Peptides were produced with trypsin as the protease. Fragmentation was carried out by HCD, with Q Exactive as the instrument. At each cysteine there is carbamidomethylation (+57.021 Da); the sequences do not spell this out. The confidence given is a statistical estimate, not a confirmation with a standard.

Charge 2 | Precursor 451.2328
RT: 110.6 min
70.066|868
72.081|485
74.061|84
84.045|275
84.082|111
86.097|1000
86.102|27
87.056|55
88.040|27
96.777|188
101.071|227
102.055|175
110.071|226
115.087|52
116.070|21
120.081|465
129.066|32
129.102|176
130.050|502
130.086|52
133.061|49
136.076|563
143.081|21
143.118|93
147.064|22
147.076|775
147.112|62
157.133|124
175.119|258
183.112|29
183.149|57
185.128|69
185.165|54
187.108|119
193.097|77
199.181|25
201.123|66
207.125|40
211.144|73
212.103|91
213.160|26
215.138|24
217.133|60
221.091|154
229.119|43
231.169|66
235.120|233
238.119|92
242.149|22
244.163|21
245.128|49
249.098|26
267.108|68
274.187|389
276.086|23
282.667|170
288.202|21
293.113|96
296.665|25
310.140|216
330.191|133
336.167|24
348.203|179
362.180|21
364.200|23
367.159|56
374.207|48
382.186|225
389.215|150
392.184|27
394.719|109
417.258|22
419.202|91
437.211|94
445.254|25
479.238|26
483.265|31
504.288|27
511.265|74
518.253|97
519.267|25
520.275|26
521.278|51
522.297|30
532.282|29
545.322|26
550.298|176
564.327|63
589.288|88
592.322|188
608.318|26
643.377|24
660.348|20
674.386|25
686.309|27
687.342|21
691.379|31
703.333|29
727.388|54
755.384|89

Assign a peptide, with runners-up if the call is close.
1. FPHPIYQ [fairly high]

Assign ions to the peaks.
147.076 is y1 | 310.140 is y2 | 520.275 is y4 | 245.128 is b2 | 382.186 is b3 | 479.238 is b4 | 592.322 is b5 | 296.665 is b5^2+ | 755.384 is b6 | 129.066 is y1-H2O | 130.050 is y1-NH3 | 293.113 is y2-NH3 | 217.133 is a2 | 564.327 is a5 | 727.388 is a6 | 183.149 is internal PI-CO | 207.125 is internal PH-CO | 211.144 is internal PI | 235.120 is internal PH | 348.203 is internal HPI | 374.207 is internal PIY | 445.254 is internal PHPI | 511.265 is internal HPIY | 608.318 is internal PHPIY | 70.066 is P immonium | 84.045 is Q-NH3 immonium | 86.097 is L/I immonium | 101.071 is Q immonium | 110.071 is H immonium | 120.081 is F immonium | 136.076 is Y immonium

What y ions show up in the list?
y1, y2 and y4.

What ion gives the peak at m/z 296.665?
Assignment for m/z 296.665: b5^2+, i.e. the first 5 residues (FPHPI), charge 2+.